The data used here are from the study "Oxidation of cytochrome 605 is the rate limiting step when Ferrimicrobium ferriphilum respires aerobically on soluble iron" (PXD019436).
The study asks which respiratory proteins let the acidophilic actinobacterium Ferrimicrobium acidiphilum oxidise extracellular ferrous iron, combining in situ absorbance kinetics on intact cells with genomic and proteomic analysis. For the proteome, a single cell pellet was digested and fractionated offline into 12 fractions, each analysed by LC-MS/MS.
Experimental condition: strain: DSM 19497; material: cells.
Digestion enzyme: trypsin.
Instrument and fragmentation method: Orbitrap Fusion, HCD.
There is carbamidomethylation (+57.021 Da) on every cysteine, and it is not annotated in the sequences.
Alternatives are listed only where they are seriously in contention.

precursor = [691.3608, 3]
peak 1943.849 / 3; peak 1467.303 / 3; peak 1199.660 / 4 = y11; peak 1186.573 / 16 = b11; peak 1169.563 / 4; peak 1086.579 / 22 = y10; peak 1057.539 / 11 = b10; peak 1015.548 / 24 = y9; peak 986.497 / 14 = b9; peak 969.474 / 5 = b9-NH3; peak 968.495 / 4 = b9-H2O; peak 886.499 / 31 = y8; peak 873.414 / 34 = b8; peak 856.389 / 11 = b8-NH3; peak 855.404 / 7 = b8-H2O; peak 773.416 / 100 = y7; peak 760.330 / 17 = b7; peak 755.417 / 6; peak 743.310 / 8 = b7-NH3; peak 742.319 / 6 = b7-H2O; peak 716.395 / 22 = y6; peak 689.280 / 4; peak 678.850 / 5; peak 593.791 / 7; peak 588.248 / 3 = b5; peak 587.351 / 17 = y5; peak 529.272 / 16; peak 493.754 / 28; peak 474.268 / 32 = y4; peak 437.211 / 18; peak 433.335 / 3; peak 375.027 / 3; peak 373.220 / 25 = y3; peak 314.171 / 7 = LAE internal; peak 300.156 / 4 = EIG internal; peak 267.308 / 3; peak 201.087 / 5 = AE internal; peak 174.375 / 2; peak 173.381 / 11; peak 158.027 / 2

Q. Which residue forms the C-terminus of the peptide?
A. That is arginine (R).

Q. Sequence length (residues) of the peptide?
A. Residue count: 19.

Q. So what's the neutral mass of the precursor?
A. It comes to 2071.061 Da, via (m/z − 1.00728) × 3.

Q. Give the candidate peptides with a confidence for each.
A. CANELTALLAEIGELTPTR
Confidence: 99%